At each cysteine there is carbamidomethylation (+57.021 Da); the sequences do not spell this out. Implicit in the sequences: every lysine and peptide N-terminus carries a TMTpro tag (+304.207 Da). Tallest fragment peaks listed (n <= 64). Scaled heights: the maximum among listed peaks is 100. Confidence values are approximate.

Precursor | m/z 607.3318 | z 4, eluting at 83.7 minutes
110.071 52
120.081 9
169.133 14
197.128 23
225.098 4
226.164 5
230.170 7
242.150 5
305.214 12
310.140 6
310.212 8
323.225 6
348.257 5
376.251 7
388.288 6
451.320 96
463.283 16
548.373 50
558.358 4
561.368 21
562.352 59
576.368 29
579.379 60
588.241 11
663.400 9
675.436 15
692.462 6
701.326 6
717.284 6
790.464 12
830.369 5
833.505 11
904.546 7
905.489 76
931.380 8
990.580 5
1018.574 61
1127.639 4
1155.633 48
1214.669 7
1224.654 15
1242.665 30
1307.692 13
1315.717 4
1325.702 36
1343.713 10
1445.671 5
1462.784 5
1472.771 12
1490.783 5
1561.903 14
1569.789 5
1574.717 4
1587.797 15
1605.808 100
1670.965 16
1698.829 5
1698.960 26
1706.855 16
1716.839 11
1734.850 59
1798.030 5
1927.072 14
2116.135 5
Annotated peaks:
immonium H	110.071
immonium F	120.081
HS internal	225.098
y1^2+	226.164
LQ internal	242.150
intact tag	305.214
a1	348.257
b1	376.251
y1	451.320
b2	463.283
a3	548.373
b3-H2O	558.358
y2-H2O	561.368
y2-NH3	562.352
b3	576.368
y2	579.379
b4	675.436
y3	692.462
b5	790.464
b6	905.489
a7	990.580
b7	1018.574
a8	1127.639
b8	1155.633
a9	1214.669
b9-H2O	1224.654
b9	1242.665
a10	1315.717
b10-H2O	1325.702
b10	1343.713
a11	1462.784
b11-H2O	1472.771
b11	1490.783
b12-H2O	1587.797
b12	1605.808
a13	1706.855
b13-H2O	1716.839
b13	1734.850
Best candidate: ASIVDDIHSTFDELQK
Match probability: 0.99
Modified residues: only the fixed ones; Formula: C95[13C]14H174N22[15N]4O35; Calculated monoisotopic mass: 2425.2986 Da; Precursor error: -0.2 ppm; Share of listed intensity explained: 80%; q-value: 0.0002

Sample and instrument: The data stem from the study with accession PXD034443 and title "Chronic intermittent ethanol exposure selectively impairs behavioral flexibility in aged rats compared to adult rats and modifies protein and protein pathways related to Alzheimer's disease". Sample origin: Rattus norvegicus. Sample conditions: material: hippocampus; time: young adult (8 weeks old at start); tmt mix: ethanol gavage and water gavage rats; fraction: 23. Cleaved with trypsin. The instrument in this experiment was Q Exactive HF.